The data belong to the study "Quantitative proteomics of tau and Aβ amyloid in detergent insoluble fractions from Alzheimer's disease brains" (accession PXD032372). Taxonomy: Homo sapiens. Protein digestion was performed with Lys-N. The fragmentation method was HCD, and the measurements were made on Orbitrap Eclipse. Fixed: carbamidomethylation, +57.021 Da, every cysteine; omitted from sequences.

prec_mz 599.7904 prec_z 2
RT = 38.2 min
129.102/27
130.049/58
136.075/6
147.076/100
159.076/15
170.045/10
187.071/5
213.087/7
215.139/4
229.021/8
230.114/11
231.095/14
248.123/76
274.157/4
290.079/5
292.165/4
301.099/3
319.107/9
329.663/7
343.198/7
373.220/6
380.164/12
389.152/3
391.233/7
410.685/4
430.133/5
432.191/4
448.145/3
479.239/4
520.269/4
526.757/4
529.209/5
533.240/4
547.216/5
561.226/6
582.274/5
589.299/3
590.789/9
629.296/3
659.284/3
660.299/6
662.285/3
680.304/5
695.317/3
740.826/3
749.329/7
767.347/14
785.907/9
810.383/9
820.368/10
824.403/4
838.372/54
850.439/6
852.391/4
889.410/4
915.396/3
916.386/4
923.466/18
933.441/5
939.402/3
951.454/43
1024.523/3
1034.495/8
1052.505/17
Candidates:
  KYVECSALTQ: 0.99
Modifications: only the fixed ones
Elemental formula: C51H83N13O18S
Monoisotopic mass: 1197.5700 Da
Share of listed intensity explained: 73%
Backbone bonds with an ion: 6 of 9
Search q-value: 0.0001
Protein match: Cell division control protein 42 homolog (CDC42, P60953)
Location: 153-162
Taxon: Homo sapiens
Peak labels: {"130.049": "y1-NH3", "136.075": "imm(Y)", "147.076": "y1", "159.076": "internal SA", "215.139": "internal LT", "230.114": "y2-H2O", "231.095": "y2-NH3", "248.123": "y2", "274.157": "b2-H2O", "290.079": "internal EC", "292.165": "b2", "319.107": "internal CSA", "343.198": "y3-H2O", "373.220": "b3-H2O", "391.233": "b3", "410.685": "b7-H2O²⁺", "432.191": "internal CSAL", "448.145": "internal ECSA", "526.757": "b9²⁺", "590.789": "parent-H2O²⁺", "680.304": "b5", "749.329": "b6-H2O", "810.383": "a7", "820.368": "b7-H2O", "838.372": "b7", "889.410": "y8-H2O", "923.466": "a8", "933.441": "b8-H2O", "951.454": "b8", "1034.495": "b9-H2O", "1052.505": "b9"}